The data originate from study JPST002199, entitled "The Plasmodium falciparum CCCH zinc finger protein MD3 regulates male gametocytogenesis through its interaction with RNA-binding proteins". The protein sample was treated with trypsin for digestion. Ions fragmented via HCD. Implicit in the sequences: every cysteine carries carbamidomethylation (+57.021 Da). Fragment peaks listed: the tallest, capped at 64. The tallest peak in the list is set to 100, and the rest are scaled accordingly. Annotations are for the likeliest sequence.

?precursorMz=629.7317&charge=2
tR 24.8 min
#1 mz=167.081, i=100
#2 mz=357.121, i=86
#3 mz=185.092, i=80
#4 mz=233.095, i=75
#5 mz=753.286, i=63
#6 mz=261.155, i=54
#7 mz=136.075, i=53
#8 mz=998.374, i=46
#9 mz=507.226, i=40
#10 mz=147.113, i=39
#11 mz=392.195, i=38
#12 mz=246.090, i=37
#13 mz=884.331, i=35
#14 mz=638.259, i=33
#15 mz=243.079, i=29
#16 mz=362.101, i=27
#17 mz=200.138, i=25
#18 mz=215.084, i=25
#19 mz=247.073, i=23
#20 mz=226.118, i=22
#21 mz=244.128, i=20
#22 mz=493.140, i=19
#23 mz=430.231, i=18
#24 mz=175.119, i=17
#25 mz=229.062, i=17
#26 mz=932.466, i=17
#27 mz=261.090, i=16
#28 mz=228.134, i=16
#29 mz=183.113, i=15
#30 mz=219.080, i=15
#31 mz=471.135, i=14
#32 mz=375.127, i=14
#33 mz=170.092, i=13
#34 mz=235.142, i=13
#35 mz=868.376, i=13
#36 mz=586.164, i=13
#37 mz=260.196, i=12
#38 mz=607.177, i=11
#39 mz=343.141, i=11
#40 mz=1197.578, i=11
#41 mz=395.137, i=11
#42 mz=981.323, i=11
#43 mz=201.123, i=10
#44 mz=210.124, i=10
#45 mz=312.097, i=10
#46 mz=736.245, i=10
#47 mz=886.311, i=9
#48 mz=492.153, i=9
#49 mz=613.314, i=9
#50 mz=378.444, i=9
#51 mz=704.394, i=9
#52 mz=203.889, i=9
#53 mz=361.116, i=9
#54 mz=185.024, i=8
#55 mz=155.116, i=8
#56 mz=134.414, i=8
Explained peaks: 147.113 y1 +K, 261.155 y2 +N, 392.195 y3 +M, 507.226 y4 +D, 638.259 y5 +M, 753.286 y6 +D, 884.331 y7 +M, 998.374 y8 +N, 261.090 b2 +EM, 375.127 b3 +N, 244.128 y2-NH3, 243.079 b2-H2O, 357.121 b3-H2O, 233.095 a2, 219.080 int(MD-CO), 246.090 int(MN), 247.073 int(MD), 361.116 int(NMD), 362.101 int(DMD), 492.153 int(MNMD), 493.140 int(MDMD)
Match: EMNMDMDMNK
Confidence: near certain
Modified residues: none
Molecular formula: C47H79N13O19S4
Mass error: -0.8 ppm
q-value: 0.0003
Observed mass: 1257.449 Da
Stretches of unproven order: E1-M2